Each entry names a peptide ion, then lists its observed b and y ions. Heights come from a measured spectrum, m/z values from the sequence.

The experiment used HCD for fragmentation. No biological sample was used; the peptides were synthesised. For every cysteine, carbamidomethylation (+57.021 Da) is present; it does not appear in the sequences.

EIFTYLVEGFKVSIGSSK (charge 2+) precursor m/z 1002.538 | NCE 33
147.113   14.0% = y(1);
234.145   18.0% = y(2);
243.134   54.0% = b(2);
321.177   8.0% = y(3);
378.198   54.0% = y(4);
390.202   32.0% = b(3);
491.250   17.0% = b(4);
578.314   61.0% = y(6);
619.343   5.0% = y(12)++;
654.313   25.0% = b(5);
675.885   16.0% = y(13)++;
677.383   35.0% = y(7);
757.401   20.0% = b(13)++;
767.397   19.0% = b(6);
805.478   23.0% = y(8);
807.940   23.0% = y(15)++;
842.453   5.0% = b(15)++;
866.466   14.0% = b(7);
881.475   30.0% = y(16)++;
952.546   23.0% = y(9);
1009.568   86.0% = y(10);
1138.610   100.0% = y(11);
1237.679   86.0% = y(12);
1350.763   62.0% = y(13);
1513.794   23.0% = b(13);
1614.874   6.0% = y(15)

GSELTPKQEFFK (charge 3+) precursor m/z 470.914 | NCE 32
145.061   26.0% = b(2);
147.113   27.0% = y(1);
274.103   5.0% = b(3);
294.181   18.0% = y(2);
413.727   11.0% = y(6)++;
441.250   13.0% = y(3);
462.253   100.0% = y(7)++;
512.777   40.0% = y(8)++;
569.319   9.0% = y(9)++;
570.292   11.0% = y(4);
633.840   16.0% = y(10)++;
677.356   2.0% = y(11)++;
698.351   26.0% = y(5);
713.383   1.0% = b(7);
826.446   18.0% = y(6);
923.499   58.0% = y(7);
1024.546   9.0% = y(8);
1137.630   1.0% = y(9)

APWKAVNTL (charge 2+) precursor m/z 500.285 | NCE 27
132.102   20.0% = y(1);
169.097   22.0% = b(2);
233.150   34.0% = y(2);
347.193   6.0% = y(3);
355.176   5.0% = b(3);
384.214   6.0% = b(7)++;
416.240   2.0% = y(7)++;
434.737   15.0% = b(8)++;
464.766   100.0% = y(8)++;
483.271   10.0% = b(4);
517.298   3.0% = y(5);
554.309   7.0% = b(5);
645.393   14.0% = y(6);
653.377   19.0% = b(6);
767.420   29.0% = b(7);
831.472   43.0% = y(7);
868.468   22.0% = b(8);
928.525   7.0% = y(8)

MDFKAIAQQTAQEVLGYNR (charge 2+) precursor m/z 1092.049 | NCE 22
175.119   8.0% = y(1);
289.162   12.0% = y(2);
394.143   10.0% = b(3);
509.247   40.0% = y(4);
522.238   8.0% = b(4);
593.275   26.0% = b(5);
622.331   22.0% = y(5);
706.359   35.0% = b(6);
721.399   13.0% = y(6);
777.396   29.0% = b(7);
895.481   11.0% = y(16)++;
905.455   11.0% = b(8);
969.016   100.0% = y(17)++;
978.500   13.0% = y(8);
1033.514   20.0% = b(9);
1049.537   12.0% = y(9);
1150.585   25.0% = y(10);
1278.644   22.0% = y(11);
1333.657   8.0% = b(12);
1406.702   25.0% = y(12);
1477.739   55.0% = y(13);
1561.768   18.0% = b(14);
1590.823   18.0% = y(14);
1661.861   20.0% = y(15);
1674.852   16.0% = b(15);
1894.937   8.0% = b(17)

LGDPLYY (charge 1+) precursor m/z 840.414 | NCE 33
171.113   3.0% = b(2);
182.081   6.0% = y(1);
286.140   70.0% = b(3);
345.145   73.0% = y(2);
383.193   90.0% = b(4);
458.229   6.0% = y(3);
496.277   100.0% = b(5);
555.281   46.0% = y(4);
659.340   66.0% = b(6)

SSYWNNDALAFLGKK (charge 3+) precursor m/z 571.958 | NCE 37
147.113   24.0% = y(1);
175.071   26.0% = b(2);
275.208   12.0% = y(2);
296.694   2.0% = y(5)++;
332.229   43.0% = y(3);
338.135   7.0% = b(3);
388.755   2.0% = y(7)++;
424.274   3.0% = y(8)++;
445.313   49.0% = y(4);
524.214   6.0% = b(4);
538.809   3.0% = y(10)++;
592.382   65.0% = y(5);
595.830   12.0% = y(11)++;
663.419   100.0% = y(6);
688.870   9.0% = y(12)++;
770.401   3.0% = y(13)++;
776.503   54.0% = y(7);
847.540   39.0% = y(8);
867.327   5.0% = b(7);
962.567   27.0% = y(9);
1076.610   30.0% = y(10);
1190.653   29.0% = y(11)

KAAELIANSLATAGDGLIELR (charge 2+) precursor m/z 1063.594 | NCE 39
175.119   37.0% = y(1);
200.139   6.0% = b(2);
271.176   19.0% = b(3);
288.203   49.0% = y(2);
400.219   15.0% = b(4);
417.246   9.0% = y(3);
513.303   28.0% = b(5);
530.330   6.0% = y(4);
626.387   9.0% = b(6);
643.414   3.0% = y(5);
697.424   4.0% = b(7);
700.435   100.0% = y(6);
811.467   2.0% = b(8);
815.462   4.0% = y(7);
872.484   10.0% = y(8);
898.499   2.0% = b(9);
943.521   10.0% = y(9);
1044.568   10.0% = y(10);
1115.605   20.0% = y(11);
1228.690   8.0% = y(12);
1315.722   9.0% = y(13);
1429.765   6.0% = y(14);
1500.802   8.0% = y(15)

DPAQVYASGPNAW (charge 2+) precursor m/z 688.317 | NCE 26
205.097   100.0% = y(1);
213.087   8.3% = b(2);
276.134   27.1% = y(2);
284.124   11.5% = b(3);
412.183   37.5% = b(4);
487.230   11.5% = y(4);
511.251   55.2% = b(5);
544.251   8.3% = y(5);
631.283   7.3% = y(6);
674.314   22.9% = b(6);
702.321   6.2% = y(7);
745.352   36.5% = b(7);
832.384   20.8% = b(8);
865.384   6.2% = y(8);
889.405   22.9% = b(9);
1100.501   7.3% = b(11);
1171.538   24.0% = b(12)